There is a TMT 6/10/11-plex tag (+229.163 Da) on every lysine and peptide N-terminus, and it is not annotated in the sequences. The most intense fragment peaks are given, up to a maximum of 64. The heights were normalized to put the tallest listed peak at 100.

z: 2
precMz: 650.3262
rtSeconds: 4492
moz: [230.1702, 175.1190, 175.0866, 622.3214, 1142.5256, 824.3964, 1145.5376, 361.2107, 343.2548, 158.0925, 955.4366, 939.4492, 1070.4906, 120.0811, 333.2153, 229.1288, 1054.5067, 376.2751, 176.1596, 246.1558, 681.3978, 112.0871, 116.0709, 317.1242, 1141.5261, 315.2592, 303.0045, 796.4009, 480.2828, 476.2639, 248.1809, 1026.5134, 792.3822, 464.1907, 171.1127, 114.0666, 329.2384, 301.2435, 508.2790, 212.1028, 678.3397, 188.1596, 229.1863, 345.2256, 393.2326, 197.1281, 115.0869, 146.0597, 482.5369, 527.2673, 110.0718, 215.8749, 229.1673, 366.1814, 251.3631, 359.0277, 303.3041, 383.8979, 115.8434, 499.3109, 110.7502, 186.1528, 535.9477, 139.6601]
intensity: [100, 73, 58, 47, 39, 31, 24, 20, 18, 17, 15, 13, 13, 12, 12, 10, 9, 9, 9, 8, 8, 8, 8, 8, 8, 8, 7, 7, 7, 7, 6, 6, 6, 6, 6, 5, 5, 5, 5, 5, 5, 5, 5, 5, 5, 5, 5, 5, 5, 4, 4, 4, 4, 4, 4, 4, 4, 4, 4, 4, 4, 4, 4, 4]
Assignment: MFNW(ox)MVAR [60%]; else MFNWM(ox)VAR [35%]
Matched peaks for the first candidate: 112.0871 (immonium R-NH3) | 120.0811 (immonium F) | 158.0925 (y(1)-NH3) | 175.1190 (y(1)) | 229.1288 (y(2)-NH3) | 230.1702 (whole tag) | 246.1558 (y(2)) | 333.2153 (a(1)) | 345.2256 (y(3)) | 361.2107 (b(1)) | 464.1907 (internal-FNW(ox)) | 476.2639 (y(4)) | 480.2828 (a(2)) | 508.2790 (b(2)) | 622.3214 (b(3)) | 678.3397 (y(5)) | 792.3822 (y(6)) | 796.4009 (a(4)) | 824.3964 (b(4)) | 939.4492 (y(7)) | 955.4366 (b(5)) | 1026.5134 (a(6)) | 1054.5067 (b(6))

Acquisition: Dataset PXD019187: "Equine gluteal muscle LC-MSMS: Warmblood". Sample species: Equus caballus. The study asks which molecular changes drive myofibrillar myopathy (MFM) in Warmblood horses. Gluteus medius biopsies from 5 MFM and 4 control Warmblood horses were profiled by TMT10 quantitative proteomics alongside a separate mRNA-seq dataset. Snap-frozen gluteal muscle in RIPA buffer; FASP trypsin digest; C18 desalting; TMT10 labelling, pooled; OFFGEL fractionation into 12 fractions; EASY-nLC 1200 C18 nano-LC; Q Exactive HF-X, top 20 HCD. Proteolysis was carried out with trypsin.